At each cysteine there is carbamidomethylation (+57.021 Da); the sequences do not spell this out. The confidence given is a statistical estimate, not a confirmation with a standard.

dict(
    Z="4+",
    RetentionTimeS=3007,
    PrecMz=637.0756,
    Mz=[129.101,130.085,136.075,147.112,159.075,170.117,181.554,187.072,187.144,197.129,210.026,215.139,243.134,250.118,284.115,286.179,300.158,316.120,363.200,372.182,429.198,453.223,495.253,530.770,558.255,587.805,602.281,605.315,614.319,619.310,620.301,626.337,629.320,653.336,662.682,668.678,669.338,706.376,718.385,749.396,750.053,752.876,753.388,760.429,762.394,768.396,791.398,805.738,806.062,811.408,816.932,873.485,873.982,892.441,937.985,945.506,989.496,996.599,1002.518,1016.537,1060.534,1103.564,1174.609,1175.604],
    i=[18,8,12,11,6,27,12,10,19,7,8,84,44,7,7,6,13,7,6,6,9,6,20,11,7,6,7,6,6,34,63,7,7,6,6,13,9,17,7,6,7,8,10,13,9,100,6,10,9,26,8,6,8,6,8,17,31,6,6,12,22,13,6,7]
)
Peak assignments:
768.396	y22^3+
215.139	a2
243.134	b2
811.408	y23^3+
706.376	y20^3+
945.506	y9
1103.564	y11
300.158	b3
760.429	y7
668.678	y19^3+
1016.537	y10
147.112	y1
187.072	internal-EG
429.198	b4
752.876	y15^2+
937.985	y18^2+
130.085	y1-17
873.982	y17^2+ 13C
816.932	y16^2+
1175.604	y12 13C
873.485	y17^2+
159.075	internal-AS
587.805	y12^2+
1174.609	y12
653.336	y13^2+
1002.518	y19^2+
749.396	y21^3+
Peptide: LEGELEELKAQMASAGQGKEEAVK
P(correct): 0.99
Mods: none; Monoisotopic mass: 2544.2741 Da; Precursor error: -0.3 ppm; Explained intensity: 51%; Bonds covered: 16 of 23; Protein's organism: Homo sapiens; Order taken from the database: A10-Q11, G16-Q17, G18-V23

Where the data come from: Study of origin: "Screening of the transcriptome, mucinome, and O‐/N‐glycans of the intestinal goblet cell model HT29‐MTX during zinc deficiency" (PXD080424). Sample origin: Homo sapiens. Cleaved with trypsin. Acquisition details: instrument Orbitrap Eclipse, fragmentation HCD.